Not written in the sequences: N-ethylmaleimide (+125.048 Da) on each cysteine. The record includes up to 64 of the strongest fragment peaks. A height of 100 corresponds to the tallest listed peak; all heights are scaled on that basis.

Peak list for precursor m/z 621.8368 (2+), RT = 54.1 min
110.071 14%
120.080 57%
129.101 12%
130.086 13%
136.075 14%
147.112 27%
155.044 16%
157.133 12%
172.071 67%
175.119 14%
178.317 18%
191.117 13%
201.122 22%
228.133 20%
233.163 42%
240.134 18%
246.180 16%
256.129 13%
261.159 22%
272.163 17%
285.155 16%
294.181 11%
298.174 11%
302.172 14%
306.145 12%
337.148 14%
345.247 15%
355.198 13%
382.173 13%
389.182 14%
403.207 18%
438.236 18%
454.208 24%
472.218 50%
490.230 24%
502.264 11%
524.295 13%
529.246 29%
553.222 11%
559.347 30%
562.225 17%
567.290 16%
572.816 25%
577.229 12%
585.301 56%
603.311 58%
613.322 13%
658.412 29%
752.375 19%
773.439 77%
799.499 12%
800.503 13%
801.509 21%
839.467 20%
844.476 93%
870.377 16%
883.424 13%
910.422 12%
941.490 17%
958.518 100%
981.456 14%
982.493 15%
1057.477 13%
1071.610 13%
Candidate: GNLNADVDVVVK - 99%
Formula: C53H91N15O19
Monoisotopic mass: 1241.6616 Da
Mass error: -2.0 ppm
Explained intensity: 38%
Backbone bonds with an ion: 9 of 11
Measured neutral mass: 1241.659 Da
Order not shown by the fragments: G1-N2, D8-V9
Identified fragments: 129.101 is y1-H2O, 130.086 is y1-NH3, 147.112 is y1, 155.044 is b2-NH3, 172.071 is b2, 246.180 is y2, 285.155 is b3, 345.247 is y3, 382.173 is b4-NH3, 559.347 is y5, 613.322 is p-NH3^2, 658.412 is y6, 773.439 is y7, 844.476 is y8, 941.490 is y9-NH3, 958.518 is y9, 1071.610 is y10

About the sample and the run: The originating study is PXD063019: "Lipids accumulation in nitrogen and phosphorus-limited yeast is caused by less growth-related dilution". Species listed for the study: Yarrowia lipolytica and Rhodotorula toruloides. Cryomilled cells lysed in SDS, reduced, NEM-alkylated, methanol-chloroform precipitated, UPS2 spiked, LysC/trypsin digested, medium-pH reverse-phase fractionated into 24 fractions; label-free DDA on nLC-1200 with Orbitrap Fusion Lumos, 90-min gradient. Proteins were subjected to digestion with trypsin. Spectra were acquired by HCD fragmentation.